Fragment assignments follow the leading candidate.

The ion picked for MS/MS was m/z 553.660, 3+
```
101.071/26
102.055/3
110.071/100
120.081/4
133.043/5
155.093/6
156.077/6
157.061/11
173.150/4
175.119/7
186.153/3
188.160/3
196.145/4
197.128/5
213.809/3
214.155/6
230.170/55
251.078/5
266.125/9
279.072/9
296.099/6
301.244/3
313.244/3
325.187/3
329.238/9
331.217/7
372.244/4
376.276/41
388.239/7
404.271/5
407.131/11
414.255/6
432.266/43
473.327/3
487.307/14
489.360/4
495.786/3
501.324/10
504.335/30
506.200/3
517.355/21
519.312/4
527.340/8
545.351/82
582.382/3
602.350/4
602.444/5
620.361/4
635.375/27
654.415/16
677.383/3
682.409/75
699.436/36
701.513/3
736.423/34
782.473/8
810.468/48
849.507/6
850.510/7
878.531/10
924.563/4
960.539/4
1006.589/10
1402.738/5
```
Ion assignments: {"376.276": "y1 +K(+229.16)", "504.335": "y2 +Q", "635.375": "y3 +M", "736.423": "y4 +T", "849.507": "y5 +L", "331.217": "b1 +(+229.16)-T", "432.266": "b2 +T", "545.351": "b3 +I", "682.409": "b4 +H", "810.468": "b5 +Q", "487.307": "y2-NH3", "960.539": "y6-NH3", "414.255": "b2-H2O", "527.340": "b3-H2O", "1006.589": "b7-H2O", "404.271": "a2", "517.355": "a3", "654.415": "a4", "782.473": "a5", "266.125": "int(HQ)", "101.071": "imm Q", "110.071": "imm H", "230.170": "cleaved tag"}
Possible sequences:
1. (+229.16)-TTIHQLTMQK(+229.16) | 99%
Elemental formula: C67[13C]8H129N17[15N]2O20S; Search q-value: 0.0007; Protein: Desmoplakin (DSP, P15924); Protein positions: 1375-1384; Neutral mass: 1657.958 Da

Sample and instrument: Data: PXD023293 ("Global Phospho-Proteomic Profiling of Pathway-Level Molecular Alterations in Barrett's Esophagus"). Derived from Homo sapiens. Conditions of this sample: material: esophageal biopsy; multiplexed: Barrett's esophagus, paired adjacent normal and non-Barrett's control biopsies. The peptides result from digestion with trypsin. Which instrument? Q Exactive HF-X. Fragments with a clear isotope pattern were recalculated as singly charged ions.